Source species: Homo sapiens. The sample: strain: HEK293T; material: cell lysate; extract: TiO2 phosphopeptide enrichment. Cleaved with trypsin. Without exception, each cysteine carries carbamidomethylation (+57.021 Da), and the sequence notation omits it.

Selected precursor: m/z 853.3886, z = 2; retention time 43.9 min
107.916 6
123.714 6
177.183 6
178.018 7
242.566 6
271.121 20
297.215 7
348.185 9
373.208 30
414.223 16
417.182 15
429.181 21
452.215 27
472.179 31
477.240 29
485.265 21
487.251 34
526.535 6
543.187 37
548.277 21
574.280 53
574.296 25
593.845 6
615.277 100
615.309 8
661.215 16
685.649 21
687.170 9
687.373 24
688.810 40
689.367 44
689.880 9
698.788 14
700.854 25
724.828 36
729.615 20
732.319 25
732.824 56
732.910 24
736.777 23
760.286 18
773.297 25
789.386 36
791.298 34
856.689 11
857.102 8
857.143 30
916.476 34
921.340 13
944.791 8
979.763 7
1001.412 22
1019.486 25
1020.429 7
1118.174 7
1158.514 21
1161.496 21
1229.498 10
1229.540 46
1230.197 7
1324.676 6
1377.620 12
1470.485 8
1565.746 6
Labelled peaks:
m/z 373.21: y3
m/z 487.25: y4
m/z 574.28: y5
m/z 687.37: y6
m/z 1158.51: y9
m/z 1229.54: y10
m/z 615.28: y10^2
m/z 688.81: y11^2
m/z 732.32: y12^2
m/z 477.24: b4
m/z 548.28: b5
m/z 791.30: b6
m/z 773.30: b6-18
m/z 1001.41: b8-18
m/z 543.19: int(AY[+79.9663]EV)
Proposed peptide: EISFAY[+79.9663]EVLSNPEK
P(correct): 0.99
Modified residues: phosphorylation on Y6
Chemical formula: C74H113N16O28P
Mass error: -1.3 ppm
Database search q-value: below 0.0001
Protein match: DnaJ homolog subfamily A member 2 (DNAJA2, O60884)
Residues: 49-62
Species: Homo sapiens
Measured neutral mass: 1704.763 Da
Stretches of unproven order: E1-I2, E7-V8, P12-K14